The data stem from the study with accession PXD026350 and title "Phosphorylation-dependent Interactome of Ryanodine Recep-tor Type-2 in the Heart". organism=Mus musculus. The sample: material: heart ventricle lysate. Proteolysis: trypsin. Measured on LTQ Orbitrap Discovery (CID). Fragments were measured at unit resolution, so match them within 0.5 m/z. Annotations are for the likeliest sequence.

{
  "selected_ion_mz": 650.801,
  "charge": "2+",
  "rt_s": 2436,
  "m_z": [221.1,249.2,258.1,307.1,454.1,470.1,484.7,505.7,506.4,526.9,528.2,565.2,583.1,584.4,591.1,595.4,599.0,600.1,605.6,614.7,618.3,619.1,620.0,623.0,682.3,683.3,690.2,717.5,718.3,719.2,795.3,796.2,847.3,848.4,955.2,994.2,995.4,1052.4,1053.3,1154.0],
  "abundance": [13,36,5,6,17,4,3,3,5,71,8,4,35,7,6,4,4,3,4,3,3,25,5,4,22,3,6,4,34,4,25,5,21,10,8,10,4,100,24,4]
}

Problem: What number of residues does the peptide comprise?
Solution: It contains 10 residues.

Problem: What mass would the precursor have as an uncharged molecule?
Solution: Neutral mass: 1299.587 Da; formula: (m/z − 1.00728) × 2.

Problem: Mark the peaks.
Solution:
221.1	a2+
249.2	b2+
307.1	y2+
454.1	y3+
526.9	y8++
565.2	y4-H2O+
583.1	y4+
591.1	a5+
595.4	y9++
619.1	b5+
620.0	b5+ M+1
682.3	y5+
683.3	y5+ M+1
690.2	a6+
718.3	b6+
719.2	b6+ M+1
795.3	y6+
796.2	y6+ M+1
847.3	b7+
848.4	b7+ M+1
955.2	y7+
994.2	b8+
995.4	b8+ M+1
1052.4	y8+
1053.3	y8+ M+1

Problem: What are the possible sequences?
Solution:
#1 (-17.03)-QHPC(+57.02)LVEFC(+57.02)K [0.99]